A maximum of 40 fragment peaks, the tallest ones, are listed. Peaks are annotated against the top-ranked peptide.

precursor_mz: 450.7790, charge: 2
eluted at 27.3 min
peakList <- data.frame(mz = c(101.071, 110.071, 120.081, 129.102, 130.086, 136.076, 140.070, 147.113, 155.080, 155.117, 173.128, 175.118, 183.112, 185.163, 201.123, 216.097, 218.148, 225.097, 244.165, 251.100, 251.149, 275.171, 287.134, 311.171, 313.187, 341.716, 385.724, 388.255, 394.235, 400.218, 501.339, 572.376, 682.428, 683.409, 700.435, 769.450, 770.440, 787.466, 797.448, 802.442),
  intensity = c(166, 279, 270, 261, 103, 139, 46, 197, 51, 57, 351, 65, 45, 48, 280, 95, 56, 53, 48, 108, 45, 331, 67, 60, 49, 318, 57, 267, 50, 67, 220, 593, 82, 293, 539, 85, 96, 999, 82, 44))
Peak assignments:
101.071  imm Q
129.102  y1-H2O
130.086  y1-NH3
147.113  y1
173.128  a2
183.112  b2-H2O
201.123  b2
216.097  int. SQ
218.148  y2
275.171  y3
287.134  int. SQA
311.171  b3-H2O
313.187  int. QAL
385.724  y8-NH3(2+)
388.255  y4
394.235  y8(2+)
400.218  b4
501.339  y5
572.376  y6
683.409  b7
700.435  y7
769.450  y8-H2O
770.440  y8-NH3
787.466  y8
Sequences that fit:
- LSQALLGAK [very strong]
Formula: C40H73N11O12 | Monoisotopic mass: 899.5440 Da | Error: -0.6 ppm | Intensity explained: 75% | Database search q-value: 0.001 | Observed mass: 899.543 Da | Peptide ends: one end was not made by the enzyme | Order not shown by the fragments: none

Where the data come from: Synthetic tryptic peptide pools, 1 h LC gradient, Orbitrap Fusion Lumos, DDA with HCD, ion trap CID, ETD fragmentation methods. Sample conditions: run type: standard; material: synthetic tryptic peptide pool. The experiment used HCD for fragmentation. Material: synthetic peptides.